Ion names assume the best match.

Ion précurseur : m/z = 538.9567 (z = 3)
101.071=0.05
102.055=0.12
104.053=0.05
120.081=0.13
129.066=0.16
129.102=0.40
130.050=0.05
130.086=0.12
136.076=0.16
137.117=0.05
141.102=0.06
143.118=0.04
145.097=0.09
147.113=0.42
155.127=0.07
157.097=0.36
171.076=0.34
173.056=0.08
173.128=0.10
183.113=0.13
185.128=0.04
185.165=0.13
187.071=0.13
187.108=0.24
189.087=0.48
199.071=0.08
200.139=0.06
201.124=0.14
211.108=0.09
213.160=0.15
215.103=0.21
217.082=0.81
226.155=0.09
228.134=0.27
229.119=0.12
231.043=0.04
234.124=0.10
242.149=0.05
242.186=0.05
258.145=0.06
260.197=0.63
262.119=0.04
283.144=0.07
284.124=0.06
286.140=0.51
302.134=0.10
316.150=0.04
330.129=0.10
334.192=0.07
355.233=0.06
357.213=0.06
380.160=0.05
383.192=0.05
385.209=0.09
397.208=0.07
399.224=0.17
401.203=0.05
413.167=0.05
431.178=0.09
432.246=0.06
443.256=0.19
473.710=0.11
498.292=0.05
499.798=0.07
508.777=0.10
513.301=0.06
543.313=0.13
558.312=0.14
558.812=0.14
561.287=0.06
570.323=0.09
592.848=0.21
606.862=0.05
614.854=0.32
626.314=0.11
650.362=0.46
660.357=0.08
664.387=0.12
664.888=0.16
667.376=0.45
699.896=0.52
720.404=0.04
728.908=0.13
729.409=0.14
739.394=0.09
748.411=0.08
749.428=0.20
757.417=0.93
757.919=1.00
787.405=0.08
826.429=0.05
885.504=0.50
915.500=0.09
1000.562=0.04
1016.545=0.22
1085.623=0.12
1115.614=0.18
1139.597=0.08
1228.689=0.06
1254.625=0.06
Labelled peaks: b2 (217.082) | y2 (260.197) | y13++ (699.896) | internal VEG (286.140) | y8 (885.504) | a2 (189.087) | y12++ (650.362) | y1 (147.113) | y1-H2O (129.102) | y11++ (592.848) | y8++ (443.256) | y10++ (543.313) | y10 (1085.623) | immonium E (102.055) | y1-NH3 (130.086) | internal PKVEGD (626.314) | internal DVD (330.129) | internal DVS (302.134) | b4 (431.178) | y14-H2O++ (748.411) | b2-H2O (199.071) | y6 (660.357) | y9++ (499.798) | y3-H2O (357.213) | y5 (561.287) | internal DVS-H2O (284.124) | y4 (432.246) | internal VDVS (401.203) | y2-H2O (242.186) | b4-H2O (413.167) | b3 (316.150)
Call: TDVDVSLPKVEGDLK (confidence 99%)
Monoisotopic mass: 1613.8512 Da; Share of listed intensity explained: 41%; Bonds covered: 11 of 14; Source protein: Neuroblast differentiation-associated protein AHNAK (AHNAK, Q09666); Position in protein: 1595-1609

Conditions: Sample source (organism): Homo sapiens. Sample conditions: material: cells; strain: 143B.TK- and its rho0 derivative (mixed); method: SILAC labelling, Q Exactive; silac mix: rho0 cells versus parental 143B.TK- cells. The enzyme used for digestion was trypsin. The method of fragmentation was HCD.